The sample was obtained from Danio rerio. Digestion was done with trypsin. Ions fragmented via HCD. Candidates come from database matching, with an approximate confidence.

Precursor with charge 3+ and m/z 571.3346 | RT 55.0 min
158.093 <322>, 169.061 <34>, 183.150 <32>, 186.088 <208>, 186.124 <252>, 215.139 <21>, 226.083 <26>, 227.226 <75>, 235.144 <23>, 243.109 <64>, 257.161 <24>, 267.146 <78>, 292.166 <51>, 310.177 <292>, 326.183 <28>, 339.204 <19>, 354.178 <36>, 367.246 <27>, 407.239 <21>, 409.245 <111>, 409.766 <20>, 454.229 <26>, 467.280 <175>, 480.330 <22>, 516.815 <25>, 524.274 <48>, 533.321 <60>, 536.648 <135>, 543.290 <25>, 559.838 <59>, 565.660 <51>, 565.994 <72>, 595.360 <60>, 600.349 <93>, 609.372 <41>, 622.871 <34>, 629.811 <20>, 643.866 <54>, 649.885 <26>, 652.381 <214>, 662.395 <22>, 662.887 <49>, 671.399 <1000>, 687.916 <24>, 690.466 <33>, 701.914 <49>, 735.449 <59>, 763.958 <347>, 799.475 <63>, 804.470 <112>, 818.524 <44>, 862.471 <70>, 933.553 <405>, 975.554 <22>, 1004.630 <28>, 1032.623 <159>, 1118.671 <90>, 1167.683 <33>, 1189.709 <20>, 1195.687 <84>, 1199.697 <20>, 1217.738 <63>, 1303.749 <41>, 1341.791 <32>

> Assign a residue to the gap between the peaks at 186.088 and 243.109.
The two peaks differ by 57.021; this matches glycine (G), residue mass 57.021.

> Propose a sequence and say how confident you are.
NAGKPLRLPLQDVYK
Estimated probability: 99%

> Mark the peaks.
671.399 is y11++, 763.958 is y13++, 158.093 is a2+, 310.177 is y2+, 186.124 is internal GK, 652.381 is b12++, 186.088 is b2+, 409.245 is y3+, 565.994 is precursor-NH3+++ M+1, 862.471 is y7+, 243.109 is b3+, 799.475 is y14++, 533.321 is y14+++, 735.449 is y12++, 643.866 is b12-NH3++, 292.166 is y2-H2O+, 565.660 is precursor-NH3+++, 701.914 is b13++, 662.887 is y11-NH3++, 524.274 is y4+, 1303.749 is b12+, 354.178 is b4-NH3+, 169.061 is b2-NH3+, 622.871 is y10++, 690.466 is internal PLRLPL, 1341.791 is y11+, 367.246 is internal PLR, 454.229 is internal PLQD, 226.083 is b3-NH3+, 257.161 is internal AGK, 975.554 is y8+, 480.330 is internal PLRL, 662.395 is y11-H2O++, 339.204 is internal PLQ